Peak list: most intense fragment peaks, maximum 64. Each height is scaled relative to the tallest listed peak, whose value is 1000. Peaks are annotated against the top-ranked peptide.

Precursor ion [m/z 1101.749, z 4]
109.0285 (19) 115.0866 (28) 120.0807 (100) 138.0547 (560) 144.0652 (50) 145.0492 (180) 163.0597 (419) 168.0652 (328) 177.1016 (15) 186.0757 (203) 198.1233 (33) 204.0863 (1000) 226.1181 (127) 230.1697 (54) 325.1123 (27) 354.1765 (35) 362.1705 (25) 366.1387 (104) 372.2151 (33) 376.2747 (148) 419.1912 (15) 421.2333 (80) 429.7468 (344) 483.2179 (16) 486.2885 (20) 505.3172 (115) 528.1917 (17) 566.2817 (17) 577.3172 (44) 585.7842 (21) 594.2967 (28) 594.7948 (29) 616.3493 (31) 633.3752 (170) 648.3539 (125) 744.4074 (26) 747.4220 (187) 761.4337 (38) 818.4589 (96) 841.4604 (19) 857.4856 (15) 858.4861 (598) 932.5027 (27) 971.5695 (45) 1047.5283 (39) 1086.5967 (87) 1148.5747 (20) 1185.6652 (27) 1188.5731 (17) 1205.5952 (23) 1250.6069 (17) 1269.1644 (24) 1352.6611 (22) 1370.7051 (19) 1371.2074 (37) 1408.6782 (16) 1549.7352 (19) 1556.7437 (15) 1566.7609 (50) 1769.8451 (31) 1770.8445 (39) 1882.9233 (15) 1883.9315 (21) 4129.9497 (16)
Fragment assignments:
376.27  y1 +K[+229.1629]
505.32  y2 +E
633.38  y3 +Q
761.43  y4 +Q
858.49  y5 +P
429.75  y5(2+)
971.57  y6 +I
486.29  y6(2+)
1086.60  y7 +D
1185.67  y8 +V
577.32  b3 +[+229.1629]-AEF
648.35  b4 +A
747.42  b5 +V
818.46  b6 +A
932.50  b7 +N
1047.53  b8 +D
1148.57  b9 +T
1205.60  b10 +G
1352.66  b11 +F
1566.76  b13 +VD
616.35  y3-NH3
744.41  y4-NH3
372.22  y4-H2O(2+)
841.46  y5-NH3
421.23  y5-NH3(2+)
1188.57  b10-NH3
1549.74  b13-NH3
138.05  oxonium HexNAc fragment
144.07  oxonium HexNAc fragment
168.07  oxonium HexNAc-2H2O
186.08  oxonium HexNAc-H2O
204.09  oxonium HexNAc
366.14  oxonium HexHexNAc
528.19  oxonium Hex2HexNAc
1269.16  Y0(2+)
1370.71  Y1(2+)
198.12  int. PQ-CO
226.12  int. PQ
354.18  int. PQQ
362.17  int. FVD
419.19  int. GFVD
483.22  int. PQQE
120.08  imm. F
230.17  intact tag
1371.21  Y1(2+) M+1
First choice: [+229.1629]-AEFAVAN[+1864.6342]DTGFVDIPQQEK[+229.1629] as its M+2 isotope (0.90)
Modifications: a TMT 6/10/11-plex tag on the N-terminus, an N-glycan of composition HexNAc2Hex9 on N7 and a TMT 6/10/11-plex tag on K19
Molecular formula: C178[13C]8H295N27[15N]2O91
Share of listed intensity explained: 84%
Cleavages seen: 16 of 18
Source protein: Procathepsin L (Ctsl, P06797)
Location: 215-233
Protein's organism: Mus musculus
Neutral mass: 4402.967 Da (M+2 peak)

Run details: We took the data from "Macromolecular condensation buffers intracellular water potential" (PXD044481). The sample was taken from Mus musculus. Recorded for this sample: material: primary lung fibroblasts; tmt channels: control, hypoosmotic, hyperosmotic, low temperature, high temperature (duplicates) mixed in one run. The protease used was trypsin. Measured on Q Exactive (HCD).